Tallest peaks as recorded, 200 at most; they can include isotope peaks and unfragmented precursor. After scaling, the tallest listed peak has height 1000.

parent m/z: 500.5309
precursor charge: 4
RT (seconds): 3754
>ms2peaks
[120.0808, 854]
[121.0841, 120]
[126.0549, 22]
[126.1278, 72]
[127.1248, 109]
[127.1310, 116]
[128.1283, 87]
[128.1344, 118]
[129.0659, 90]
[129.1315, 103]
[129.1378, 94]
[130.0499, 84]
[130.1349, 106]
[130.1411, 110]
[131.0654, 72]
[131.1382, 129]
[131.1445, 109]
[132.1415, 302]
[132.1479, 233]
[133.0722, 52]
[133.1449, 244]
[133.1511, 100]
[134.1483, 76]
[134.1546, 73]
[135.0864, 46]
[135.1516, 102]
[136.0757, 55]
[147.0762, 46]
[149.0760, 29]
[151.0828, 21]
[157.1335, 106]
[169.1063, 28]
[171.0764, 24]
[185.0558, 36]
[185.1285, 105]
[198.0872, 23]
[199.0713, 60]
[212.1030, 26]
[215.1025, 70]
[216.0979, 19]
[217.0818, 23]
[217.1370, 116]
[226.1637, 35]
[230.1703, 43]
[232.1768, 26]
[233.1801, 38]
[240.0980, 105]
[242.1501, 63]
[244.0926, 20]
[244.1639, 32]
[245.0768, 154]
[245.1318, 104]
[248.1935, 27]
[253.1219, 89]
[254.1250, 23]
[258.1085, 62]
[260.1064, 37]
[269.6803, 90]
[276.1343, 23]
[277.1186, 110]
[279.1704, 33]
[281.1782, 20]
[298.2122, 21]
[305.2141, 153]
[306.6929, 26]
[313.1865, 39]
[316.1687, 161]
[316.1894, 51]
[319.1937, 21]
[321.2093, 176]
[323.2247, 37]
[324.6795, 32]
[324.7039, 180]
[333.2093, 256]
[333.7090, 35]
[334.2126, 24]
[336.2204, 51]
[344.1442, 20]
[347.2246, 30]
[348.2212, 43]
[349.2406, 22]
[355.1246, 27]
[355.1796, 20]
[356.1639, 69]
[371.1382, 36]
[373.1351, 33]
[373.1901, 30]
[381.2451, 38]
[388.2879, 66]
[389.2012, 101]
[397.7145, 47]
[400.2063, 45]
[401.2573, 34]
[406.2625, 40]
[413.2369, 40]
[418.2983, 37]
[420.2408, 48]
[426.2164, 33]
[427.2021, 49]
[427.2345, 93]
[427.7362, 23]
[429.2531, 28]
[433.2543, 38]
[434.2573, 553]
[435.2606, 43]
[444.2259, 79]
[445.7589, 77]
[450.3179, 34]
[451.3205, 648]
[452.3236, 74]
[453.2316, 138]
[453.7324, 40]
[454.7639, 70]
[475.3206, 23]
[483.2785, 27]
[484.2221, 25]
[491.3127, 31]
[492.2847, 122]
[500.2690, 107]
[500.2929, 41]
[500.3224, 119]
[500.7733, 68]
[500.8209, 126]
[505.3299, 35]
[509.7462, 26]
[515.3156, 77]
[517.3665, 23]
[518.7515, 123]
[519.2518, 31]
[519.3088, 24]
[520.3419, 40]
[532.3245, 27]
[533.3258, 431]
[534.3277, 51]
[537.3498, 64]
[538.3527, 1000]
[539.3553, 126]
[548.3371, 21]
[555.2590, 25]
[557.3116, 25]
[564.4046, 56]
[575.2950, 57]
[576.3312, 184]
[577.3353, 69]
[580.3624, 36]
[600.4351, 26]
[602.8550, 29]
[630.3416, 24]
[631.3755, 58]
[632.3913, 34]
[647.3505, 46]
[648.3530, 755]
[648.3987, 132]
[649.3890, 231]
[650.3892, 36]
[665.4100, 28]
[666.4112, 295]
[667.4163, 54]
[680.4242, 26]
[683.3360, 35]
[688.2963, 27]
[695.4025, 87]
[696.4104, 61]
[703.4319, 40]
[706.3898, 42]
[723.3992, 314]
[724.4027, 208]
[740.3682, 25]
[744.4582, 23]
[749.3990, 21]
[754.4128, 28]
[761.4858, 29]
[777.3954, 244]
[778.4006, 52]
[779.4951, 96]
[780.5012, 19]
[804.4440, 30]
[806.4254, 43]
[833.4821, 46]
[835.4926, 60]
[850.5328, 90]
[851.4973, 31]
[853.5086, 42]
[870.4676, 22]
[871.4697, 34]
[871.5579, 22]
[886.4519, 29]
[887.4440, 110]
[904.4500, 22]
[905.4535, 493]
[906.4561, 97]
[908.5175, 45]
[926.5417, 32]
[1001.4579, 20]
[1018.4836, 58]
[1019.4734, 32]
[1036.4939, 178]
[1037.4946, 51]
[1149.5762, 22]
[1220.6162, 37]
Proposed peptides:
1. [+304.2071]-EVDEQMLAIQSK[+304.2071], confident, 99%
PTMs: a TMTpro tag on the N-terminus and a TMTpro tag on K12; Molecular formula: C74[13C]14H149N17[15N]4O28S; Backbone bonds with an ion: 11 of 11; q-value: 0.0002; Protein match: Tubulin beta-3 chain (Tubb3, Q9ERD7); Residues: 325-336; Measured neutral mass: 1998.094 Da
Labelled peaks: {"451.3205": "y_1", "226.1637": "y_1++", "538.3527": "y_2", "269.6803": "y_2++", "666.4112": "y_3", "779.4951": "y_4", "850.5328": "y_5", "434.2573": "b_1", "533.3258": "b_2", "648.3530": "b_3", "777.3954": "b_4", "905.4535": "b_5", "1036.4939": "b_6", "1149.5762": "b_7", "1220.6162": "b_8", "520.3419": "y_2-H2O", "648.3987": "y_3-H2O", "649.3890": "y_3-NH3", "324.7039": "y_3-H2O++", "761.4858": "y_4-H2O", "381.2451": "y_4-H2O++", "602.8550": "y_8-H2O++", "515.3156": "b_2-H2O", "630.3416": "b_3-H2O", "887.4440": "b_5-H2O", "1018.4836": "b_6-H2O", "1019.4734": "b_6-NH3", "406.2625": "a_1", "505.3299": "a_2", "749.3990": "a_4", "157.1335": "int(LA-CO)", "185.1285": "int(LA)", "198.0872": "int(QS-H2O)", "215.1025": "int(VD)", "216.0979": "int(QS)", "217.0818": "int(DE-CO)", "217.1370": "int(ML-CO)", "240.0980": "int(EQ-H2O)", "242.1501": "int(IQ)", "245.0768": "int(DE)", "245.1318": "int(ML)", "258.1085": "int(EQ)", "260.1064": "int(QM)", "298.2122": "int(LAI)", "313.1865": "int(AIQ)", "316.1687": "int(MLA)", "344.1442": "int(VDE)", "355.1246": "int(DEQ-H2O)", "373.1351": "int(DEQ)", "373.1901": "int(QML)", "429.2531": "int(MLAI)", "444.2259": "int(QMLA)", "305.2141": "cleaved tag", "126.1278": "reporter ion", "127.1248": "reporter ion", "127.1310": "reporter ion", "128.1283": "reporter ion", "128.1344": "reporter ion", "129.1315": "reporter ion", "129.1378": "reporter ion", "130.1349": "reporter ion", "130.1411": "reporter ion", "131.1382": "reporter ion", "131.1445": "reporter ion", "132.1415": "reporter ion", "132.1479": "reporter ion", "133.1449": "reporter ion", "133.1511": "reporter ion", "134.1483": "reporter ion", "134.1546": "reporter ion", "135.1516": "reporter ion", "435.2606": "b_1 isotope", "452.3236": "y_1 isotope", "534.3277": "b_2 isotope", "539.3553": "y_2 isotope", "650.3892": "y_3-NH3 isotope", "667.4163": "y_3 isotope", "778.4006": "b_4 isotope", "780.5012": "y_4 isotope", "906.4561": "b_5 isotope", "1037.4946": "b_6 isotope"}

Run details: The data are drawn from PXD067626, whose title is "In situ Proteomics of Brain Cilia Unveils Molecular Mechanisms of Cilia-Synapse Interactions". Sample: Mus musculus. Sample details: extract: streptavidin-enriched biotinylated proteins; fraction: fraction 5. The proteins underwent trypsin digestion. Fragmentation technique: HCD.